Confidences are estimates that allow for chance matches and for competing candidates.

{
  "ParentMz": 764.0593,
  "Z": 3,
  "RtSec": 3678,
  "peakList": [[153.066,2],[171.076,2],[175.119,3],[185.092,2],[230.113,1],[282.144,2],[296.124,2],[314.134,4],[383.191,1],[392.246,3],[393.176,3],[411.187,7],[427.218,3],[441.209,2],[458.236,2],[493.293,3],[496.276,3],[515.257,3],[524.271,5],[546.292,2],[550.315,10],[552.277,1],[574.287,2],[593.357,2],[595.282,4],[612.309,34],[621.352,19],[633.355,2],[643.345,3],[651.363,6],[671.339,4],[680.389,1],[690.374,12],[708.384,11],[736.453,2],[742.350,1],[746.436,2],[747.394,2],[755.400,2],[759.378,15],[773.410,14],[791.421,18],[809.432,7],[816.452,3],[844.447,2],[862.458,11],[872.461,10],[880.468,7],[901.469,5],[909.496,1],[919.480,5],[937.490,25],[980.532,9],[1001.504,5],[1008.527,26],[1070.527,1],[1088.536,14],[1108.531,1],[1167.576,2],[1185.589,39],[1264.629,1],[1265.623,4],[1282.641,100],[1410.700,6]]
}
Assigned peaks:
175.119	y1+
185.092	int. PS
230.113	int. TGA
282.144	int. PPS
296.124	int. PSE-H2O
314.134	int. PSE
392.246	b1+
411.187	int. PPSE
427.218	int. PSEL
441.209	y4-NH3+
458.236	y4+
493.293	b2+
515.257	y5+
524.271	int. PPSEL
550.315	b3+
574.287	int. PSELF
593.357	a4+
595.282	y6-NH3+
612.309	y6+
621.352	b4+
671.339	int. PPSELF
680.389	a5+
690.374	b5-H2O+
708.384	b5+
742.350	y7-NH3+
759.378	y7+
791.421	b6-H2O+
809.432	b6+
862.458	b7-H2O+
872.461	y8+
880.468	b7+
909.496	a8+
919.480	b8-H2O+
937.490	b8+
980.532	a9+
1001.504	y9+
1008.527	b9+
1070.527	y10-H2O+
1088.536	y10+
1167.576	y11-H2O+
1185.589	y11+
1264.629	y12-H2O+
1265.623	y12-NH3+
1282.641	y12+
1410.700	y14+
Best hit: [+304.2071]-STGASTAGAPPSELFPGPGER
Match confidence: 0.99
Modified residues: a TMTpro tag on the N-terminus
Formula: C93[13C]7H157N25[15N]2O34
Theoretical neutral mass: 2289.1562 Da
Matched intensity: 89%
Observed mass: 2289.156 Da

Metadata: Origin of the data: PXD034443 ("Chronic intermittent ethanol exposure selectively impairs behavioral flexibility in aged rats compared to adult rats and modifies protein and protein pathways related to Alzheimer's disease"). The origin of the sample is Rattus norvegicus. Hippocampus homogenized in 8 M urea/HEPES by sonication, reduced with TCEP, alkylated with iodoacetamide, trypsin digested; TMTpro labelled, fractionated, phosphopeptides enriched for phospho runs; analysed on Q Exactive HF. Sample details: material: hippocampus; time: aged (70 weeks old at start); tmt mix: ethanol gavage and water gavage rats; fraction: 19. The proteins had been digested by trypsin. Run on Q Exactive HF.